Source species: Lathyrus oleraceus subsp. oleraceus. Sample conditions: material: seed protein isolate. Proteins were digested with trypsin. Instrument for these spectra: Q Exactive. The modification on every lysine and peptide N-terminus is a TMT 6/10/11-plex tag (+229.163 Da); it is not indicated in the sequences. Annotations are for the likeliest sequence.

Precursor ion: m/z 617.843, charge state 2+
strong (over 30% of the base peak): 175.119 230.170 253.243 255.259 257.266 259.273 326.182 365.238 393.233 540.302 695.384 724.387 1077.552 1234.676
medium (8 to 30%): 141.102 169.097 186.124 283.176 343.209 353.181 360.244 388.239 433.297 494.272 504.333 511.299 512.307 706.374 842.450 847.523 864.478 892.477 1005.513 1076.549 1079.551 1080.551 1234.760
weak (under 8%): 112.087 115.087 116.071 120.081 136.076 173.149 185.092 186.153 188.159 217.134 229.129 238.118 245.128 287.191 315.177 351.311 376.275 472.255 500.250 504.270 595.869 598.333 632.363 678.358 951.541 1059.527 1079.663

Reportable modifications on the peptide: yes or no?
Negative.

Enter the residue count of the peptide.
9 amino acid residues.

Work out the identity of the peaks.
R-NH3 immonium (112.087), F immonium (120.081), Y immonium (136.076), y1 (175.119), y2-NH3 (229.129), tag ion (230.170), y3-NH3 (326.182), y3 (343.209), int(PSPA) (353.181), a1 (365.238), b1 (393.233), y5-NH3 (494.272), y5 (511.299), a2 (512.307), b2 (540.302), y6 (598.333), y7-NH3 (678.358), y7 (695.384), b4-H2O (706.374), b4 (724.387), y8 (842.450), a6 (864.478), b6 (892.477), prec (1234.676)

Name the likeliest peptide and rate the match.
YFPSPAPAR
Estimated confidence: 0.99

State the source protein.
Uncharacterized protein (KIW84_054967, A0A9D5AJ66, Pisum sativum), residues 157 to 165.

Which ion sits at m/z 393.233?
m/z 393.233 is labelled b1, which refers to the first residue (Y), charge 1+.

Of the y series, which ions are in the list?
y1, y3, y5, y6, y7 and y8.